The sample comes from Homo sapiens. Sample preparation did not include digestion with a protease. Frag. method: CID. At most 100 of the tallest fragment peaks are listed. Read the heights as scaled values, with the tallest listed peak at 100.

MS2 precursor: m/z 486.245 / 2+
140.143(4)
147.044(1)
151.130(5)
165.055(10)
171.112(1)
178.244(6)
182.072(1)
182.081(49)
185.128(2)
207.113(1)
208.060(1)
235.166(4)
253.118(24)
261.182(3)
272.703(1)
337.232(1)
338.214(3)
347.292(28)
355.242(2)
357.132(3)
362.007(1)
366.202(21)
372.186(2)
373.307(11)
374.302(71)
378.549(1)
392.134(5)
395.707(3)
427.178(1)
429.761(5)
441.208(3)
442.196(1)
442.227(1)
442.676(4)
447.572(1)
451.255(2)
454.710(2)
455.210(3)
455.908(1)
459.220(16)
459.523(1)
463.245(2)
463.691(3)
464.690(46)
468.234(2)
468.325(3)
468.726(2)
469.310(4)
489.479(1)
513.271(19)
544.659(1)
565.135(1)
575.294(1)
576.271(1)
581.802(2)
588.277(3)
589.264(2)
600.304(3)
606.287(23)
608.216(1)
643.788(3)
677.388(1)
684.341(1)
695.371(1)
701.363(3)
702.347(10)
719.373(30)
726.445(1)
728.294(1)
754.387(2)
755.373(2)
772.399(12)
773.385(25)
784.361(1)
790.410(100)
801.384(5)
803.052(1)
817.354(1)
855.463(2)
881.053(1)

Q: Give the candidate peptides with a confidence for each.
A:
1) AVSNSFLAY (99%)

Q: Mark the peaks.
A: b8 (790.410); y1 (182.081); b7 (719.373); b8-NH3 (773.385); y2 (253.118); b6 (606.287); y3 (366.202); y4 (513.271); b5 (459.220); b8-H2O (772.399); b7-NH3 (702.347); y7 (801.384); b5-H2O (441.208); y5 (600.304); b6-H2O (588.277); b7-H2O (701.363); b6-NH3 (589.264); b4 (372.186); internal-LA (185.128); b2 (171.112); b5-NH3 (442.196)

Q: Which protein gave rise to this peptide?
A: Enhancer of mRNA-decapping protein 4 (EDC4, Q6P2E9), residues 139 to 147.

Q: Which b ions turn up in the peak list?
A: b2, b4, b5, b6, b7 and b8.

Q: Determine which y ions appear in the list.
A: y1, y2, y3, y4, y5 and y7.